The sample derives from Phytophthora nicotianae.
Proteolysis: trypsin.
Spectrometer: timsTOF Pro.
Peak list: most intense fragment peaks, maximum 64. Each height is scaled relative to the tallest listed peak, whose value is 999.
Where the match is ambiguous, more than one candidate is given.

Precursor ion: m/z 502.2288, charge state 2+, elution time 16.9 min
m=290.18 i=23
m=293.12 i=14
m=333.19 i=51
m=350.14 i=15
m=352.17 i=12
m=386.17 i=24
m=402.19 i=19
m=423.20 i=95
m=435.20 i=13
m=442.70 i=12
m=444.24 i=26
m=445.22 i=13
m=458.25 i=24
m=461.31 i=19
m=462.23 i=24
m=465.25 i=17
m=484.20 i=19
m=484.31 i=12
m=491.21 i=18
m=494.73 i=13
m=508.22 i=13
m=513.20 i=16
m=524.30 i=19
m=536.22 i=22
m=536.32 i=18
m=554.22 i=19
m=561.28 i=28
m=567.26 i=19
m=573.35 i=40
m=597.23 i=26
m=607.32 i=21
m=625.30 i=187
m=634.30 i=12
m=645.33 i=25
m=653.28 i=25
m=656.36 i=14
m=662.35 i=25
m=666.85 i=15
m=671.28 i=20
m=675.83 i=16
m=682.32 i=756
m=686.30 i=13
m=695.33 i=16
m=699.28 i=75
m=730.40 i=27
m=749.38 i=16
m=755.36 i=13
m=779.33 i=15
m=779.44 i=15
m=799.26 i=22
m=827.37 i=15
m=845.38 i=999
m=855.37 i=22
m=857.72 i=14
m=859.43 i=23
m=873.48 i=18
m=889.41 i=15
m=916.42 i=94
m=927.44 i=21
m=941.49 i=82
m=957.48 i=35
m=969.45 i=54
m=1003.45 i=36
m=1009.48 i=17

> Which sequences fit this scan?
SAYGYEWK, 99%

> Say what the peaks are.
{"333.19": "y(2)", "423.20": "y(6)^2", "462.23": "y(3)", "513.20": "internal-YGYE", "536.22": "internal-GYEW", "625.30": "y(4)", "682.32": "y(5)", "827.37": "y(6)-H2O", "845.38": "y(6)", "916.42": "y(7)", "1003.45": "parent"}

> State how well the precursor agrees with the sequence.
From the calculated m/z, 502.2296, an error of -1.6 ppm follows.